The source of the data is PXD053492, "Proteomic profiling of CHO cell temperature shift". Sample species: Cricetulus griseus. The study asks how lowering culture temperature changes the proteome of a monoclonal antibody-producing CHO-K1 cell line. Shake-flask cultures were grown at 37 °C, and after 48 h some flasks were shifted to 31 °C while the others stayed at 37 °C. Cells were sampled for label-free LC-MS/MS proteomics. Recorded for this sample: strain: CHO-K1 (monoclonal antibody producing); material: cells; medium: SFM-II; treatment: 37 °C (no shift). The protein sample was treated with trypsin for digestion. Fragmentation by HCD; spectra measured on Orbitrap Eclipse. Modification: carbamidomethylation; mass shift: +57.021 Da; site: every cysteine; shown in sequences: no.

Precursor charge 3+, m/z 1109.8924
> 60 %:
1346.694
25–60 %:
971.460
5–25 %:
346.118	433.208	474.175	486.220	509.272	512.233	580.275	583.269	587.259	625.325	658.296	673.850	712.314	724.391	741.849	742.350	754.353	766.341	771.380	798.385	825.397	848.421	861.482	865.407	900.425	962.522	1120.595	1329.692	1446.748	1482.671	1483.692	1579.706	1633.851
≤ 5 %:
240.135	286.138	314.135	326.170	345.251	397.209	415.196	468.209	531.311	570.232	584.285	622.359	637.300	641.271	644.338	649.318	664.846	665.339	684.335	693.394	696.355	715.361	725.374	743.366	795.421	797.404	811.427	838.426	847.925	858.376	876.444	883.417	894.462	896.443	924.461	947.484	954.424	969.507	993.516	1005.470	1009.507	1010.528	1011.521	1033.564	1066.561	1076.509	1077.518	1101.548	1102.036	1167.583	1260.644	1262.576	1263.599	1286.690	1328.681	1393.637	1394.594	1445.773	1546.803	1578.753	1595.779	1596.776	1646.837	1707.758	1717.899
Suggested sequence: CGQQLAIEAPVEADLVSTVPESATPAALGYAAK
Est. probability: 99%
Molecular formula: C145H235N37O50S
Explained intensity: 60%
Cleavages seen: 22 of 32
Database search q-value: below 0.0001
Species: Cricetulus griseus
Residues whose order the peaks leave open: C1-Q3, P10-V11, E12-D14, P25-A26, G29-K33
Annotation:
240.135	internal PAA
314.135	internal PES
326.170	internal PVE
346.118	b3
397.209	internal EAPV
474.175	b4
486.220	internal PESAT
509.272	y5
512.233	internal PVEAD
570.232	b5-NH3
583.269	internal PESATP
587.259	b5
622.359	y6
625.325	y13++
641.271	b6-NH3
658.296	b6
664.846	y14-H2O++
665.339	y14-NH3++
673.850	y14++
693.394	y7
754.353	b7-NH3
771.380	b7
861.482	y9
900.425	b8
954.424	b9-NH3
962.522	y10
971.460	b9
1033.564	y11
1120.595	y12
1167.583	b11
1328.681	y14-H2O
1329.692	y14-H2O iso1
1346.694	y14
1445.773	y15
1482.671	b14
1546.803	y16
1578.753	b15-NH3
1595.779	b15
1596.776	b15 iso1
1633.851	y17